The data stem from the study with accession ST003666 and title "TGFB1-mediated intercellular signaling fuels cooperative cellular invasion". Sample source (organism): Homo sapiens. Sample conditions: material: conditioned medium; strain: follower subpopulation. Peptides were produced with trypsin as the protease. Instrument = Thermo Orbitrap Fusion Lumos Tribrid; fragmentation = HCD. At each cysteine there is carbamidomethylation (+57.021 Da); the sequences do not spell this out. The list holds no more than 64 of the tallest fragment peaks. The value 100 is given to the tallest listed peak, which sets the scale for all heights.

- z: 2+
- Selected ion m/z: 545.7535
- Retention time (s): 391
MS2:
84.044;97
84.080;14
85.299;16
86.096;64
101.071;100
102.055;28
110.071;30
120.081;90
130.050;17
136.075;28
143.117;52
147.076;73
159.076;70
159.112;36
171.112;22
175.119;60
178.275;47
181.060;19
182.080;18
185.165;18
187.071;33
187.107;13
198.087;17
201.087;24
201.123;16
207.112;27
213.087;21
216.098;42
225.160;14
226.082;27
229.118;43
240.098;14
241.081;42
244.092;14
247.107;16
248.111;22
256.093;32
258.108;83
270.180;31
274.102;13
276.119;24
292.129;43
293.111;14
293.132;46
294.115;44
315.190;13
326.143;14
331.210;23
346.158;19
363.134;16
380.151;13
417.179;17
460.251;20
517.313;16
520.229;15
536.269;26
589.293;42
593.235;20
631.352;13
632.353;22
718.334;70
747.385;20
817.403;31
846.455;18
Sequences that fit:
1. DASVEEEGVR, probability 0.99
Modifications: none; Elemental formula: C43H71N13O20; Calculated monoisotopic mass: 1089.4938 Da; Error: -1.3 ppm; Intensity explained: 25%; Cleavages seen: 7 of 9; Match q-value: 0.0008; Species: Homo sapiens; Cleavage: one end was not made by the enzyme; Order not shown by the fragments: D1-A2, G8-V9
Assigned peaks: 175.119 y1; 331.210 y3; 460.251 y4; 589.293 y5; 718.334 y6; 817.403 y7; 187.071 b2; 274.102 b3; 256.093 b3-H2O; 159.076 a2; 84.044 immonium E-H2O; 102.055 immonium E